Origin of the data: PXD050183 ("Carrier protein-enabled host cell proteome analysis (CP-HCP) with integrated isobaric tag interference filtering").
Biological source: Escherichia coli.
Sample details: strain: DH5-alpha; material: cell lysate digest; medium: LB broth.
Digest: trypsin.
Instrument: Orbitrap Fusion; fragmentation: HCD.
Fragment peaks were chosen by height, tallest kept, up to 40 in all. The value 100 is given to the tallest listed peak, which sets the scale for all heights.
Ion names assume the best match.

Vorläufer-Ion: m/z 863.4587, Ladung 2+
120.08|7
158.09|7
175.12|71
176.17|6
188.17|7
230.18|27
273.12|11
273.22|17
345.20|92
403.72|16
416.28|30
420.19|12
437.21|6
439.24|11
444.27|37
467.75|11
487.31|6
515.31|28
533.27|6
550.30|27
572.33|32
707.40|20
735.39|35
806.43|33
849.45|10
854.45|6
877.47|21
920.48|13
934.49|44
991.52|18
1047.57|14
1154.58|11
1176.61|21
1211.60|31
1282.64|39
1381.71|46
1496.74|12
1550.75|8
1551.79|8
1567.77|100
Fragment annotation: y1 +R 175.12; y3 +FD 437.21; y4 +L 550.30; y7 +GLE 849.45; y8 +A 920.48; y9 +A 991.52; y10 +Y 1154.58; y11 +G 1211.60; y12 +A 1282.64; y13 +V 1381.71; b2 +[TMT6plex]-DV 444.27; b3 +A 515.31; b4 +G 572.33; b5 +Y 735.39; b6 +A 806.43; b7 +A 877.47; b8 +G 934.49; b9 +L 1047.57; b10 +E 1176.61; b13 +LFD 1551.79; y1-NH3 158.09; y2-NH3 273.12; y3-NH3 420.19; y4-NH3 533.27; a2 416.28; a3 487.31; precursor-H2O^2 854.45; immonium F 120.08
Rank 1: [TMT6plex]-DVAGYAAGLELFDR
Probability correct: 99%
Intensity explained: 66%
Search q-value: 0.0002
Measured neutral mass: 1724.903 Da
Order not shown by the fragments: F12-D13